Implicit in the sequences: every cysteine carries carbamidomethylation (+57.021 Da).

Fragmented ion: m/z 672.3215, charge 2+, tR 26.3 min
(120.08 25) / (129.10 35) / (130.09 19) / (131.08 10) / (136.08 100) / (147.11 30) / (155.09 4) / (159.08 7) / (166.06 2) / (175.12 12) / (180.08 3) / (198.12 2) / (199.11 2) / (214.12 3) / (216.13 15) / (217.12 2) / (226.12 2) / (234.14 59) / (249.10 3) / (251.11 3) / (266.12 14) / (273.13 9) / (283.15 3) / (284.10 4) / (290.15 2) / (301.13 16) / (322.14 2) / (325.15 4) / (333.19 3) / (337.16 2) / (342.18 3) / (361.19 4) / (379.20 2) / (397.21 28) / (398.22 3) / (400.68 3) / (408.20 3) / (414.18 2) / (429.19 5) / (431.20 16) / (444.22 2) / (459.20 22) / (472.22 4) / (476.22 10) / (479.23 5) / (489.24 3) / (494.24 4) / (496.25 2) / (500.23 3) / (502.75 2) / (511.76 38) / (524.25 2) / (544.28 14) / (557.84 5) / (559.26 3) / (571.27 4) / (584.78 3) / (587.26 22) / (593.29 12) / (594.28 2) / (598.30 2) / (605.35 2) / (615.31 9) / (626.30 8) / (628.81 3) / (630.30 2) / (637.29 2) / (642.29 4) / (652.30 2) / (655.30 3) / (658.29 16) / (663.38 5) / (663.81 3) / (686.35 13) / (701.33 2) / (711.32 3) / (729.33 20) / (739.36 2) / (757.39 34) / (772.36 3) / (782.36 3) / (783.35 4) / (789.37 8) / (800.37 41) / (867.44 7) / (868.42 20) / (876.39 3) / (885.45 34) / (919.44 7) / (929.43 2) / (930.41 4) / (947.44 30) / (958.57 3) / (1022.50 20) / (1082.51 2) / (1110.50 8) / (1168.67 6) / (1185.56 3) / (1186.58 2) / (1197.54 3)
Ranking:
1. SAYHQAAAFYSK - 99%
Modified residues: none; Chemical formula: C62H86N16O18; Calculated mass: 1342.6306 Da; Precursor mass error: -1.6 ppm; Matched intensity: 84%; Source protein: Alpha-2-macroglobulin (LOC127362918, A0A8P4G962); Position in protein: 440-451; Organism: Dicentrarchus labrax; Neutral mass: 1342.628 Da; Order not fixed by the main ion series: none
Peaks accounted for:
mz,ion
120.08,imm(F)
129.10,y1-H2O
130.09,y1-NH3
131.08,a2
136.08,imm(Y)
147.11,y1
159.08,b2
214.12,internal-AAA
216.13,y2-H2O
217.12,y2-NH3
234.14,y2
266.12,internal-HQ
273.13,internal-YH-CO
290.15,internal-AAF
301.13,internal-YH
322.14,b3
337.16,internal-HQA
342.18,internal-QAAA
361.19,internal-AAAF
379.20,y7(2+)
397.21,y3
400.68,b8(2+)
408.20,internal-HQAA
429.19,internal-YHQ
431.20,a4
459.20,b4
502.75,y9-H2O(2+)
511.76,y9(2+)
544.28,y4
559.26,a5
587.26,b5
593.29,y10(2+)
615.31,y5
628.81,y11(2+)
630.30,a6
658.29,b6
663.81,parent-NH3(2+)
686.35,y6
701.33,a7
711.32,b7-H2O
729.33,b7
757.39,y7
782.36,b8-H2O
800.37,b8
867.44,y8-H2O
868.42,y8-NH3
885.45,y8
919.44,a9
929.43,b9-H2O
930.41,b9-NH3
947.44,b9
1022.50,y9
1082.51,a10
1110.50,b10
1185.56,y10
1197.54,b11

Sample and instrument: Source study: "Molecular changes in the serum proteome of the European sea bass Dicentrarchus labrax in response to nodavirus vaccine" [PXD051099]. The sample was obtained from Dicentrarchus labrax. Sample conditions: material: blood serum. The peptides result from digestion with trypsin. The mass spectrometer used for acquisition was Orbitrap Exploris 480.